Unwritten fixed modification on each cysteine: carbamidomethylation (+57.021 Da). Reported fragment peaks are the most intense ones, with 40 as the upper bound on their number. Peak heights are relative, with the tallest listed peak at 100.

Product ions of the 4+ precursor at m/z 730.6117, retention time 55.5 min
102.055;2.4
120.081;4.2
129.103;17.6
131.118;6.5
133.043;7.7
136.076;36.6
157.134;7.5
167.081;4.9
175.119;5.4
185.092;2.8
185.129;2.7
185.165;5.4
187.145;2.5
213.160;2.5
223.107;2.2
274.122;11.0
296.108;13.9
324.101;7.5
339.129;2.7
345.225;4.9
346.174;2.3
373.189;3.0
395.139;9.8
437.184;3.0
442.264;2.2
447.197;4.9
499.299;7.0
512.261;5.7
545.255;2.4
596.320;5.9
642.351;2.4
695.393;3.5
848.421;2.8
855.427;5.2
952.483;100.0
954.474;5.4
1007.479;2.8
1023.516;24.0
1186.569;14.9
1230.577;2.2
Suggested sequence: ALKEAESYDGPSIVLCYAPCVNHGLR - 0.90
Modified residues: only the fixed ones | Chemical formula: C127H199N35O40S2 | Calculated monoisotopic mass: 2918.4055 Da | Error: +4.2 ppm | Bonds covered: 12 of 25 | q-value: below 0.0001 | Neutral mass: 2918.418 Da | Residues whose order the peaks leave open: A1-L2, K3-E4, A5-E6, S7-D9, G10-C16, N22-H23, G24-L25
Assigned peaks: imm. E 102.055, imm. C(cam) 133.043, imm. Y 136.076, a2 157.134, internal PS-H2O 167.081, y1 175.119, internal PS 185.092, b2 185.129, internal IV-CO 185.165, internal IV 213.160, internal LC 274.122, internal CY-CO 296.108, internal CY 324.101, y3 345.225, internal VLC 373.189, internal CYA 395.139, internal LCY 437.184, b4 442.264, y9^2+ 512.261, y5 596.320, b6 642.351, y6 695.393, y7 855.427, y8 952.483, b9 1007.479, y9 1023.516, y10 1186.569, b12-H2O 1230.577

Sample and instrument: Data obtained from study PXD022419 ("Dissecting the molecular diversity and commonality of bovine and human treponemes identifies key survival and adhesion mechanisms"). Sample conditions: material: cell pellet. The digesting enzyme was trypsin. Mass spectrometer used: Q Exactive.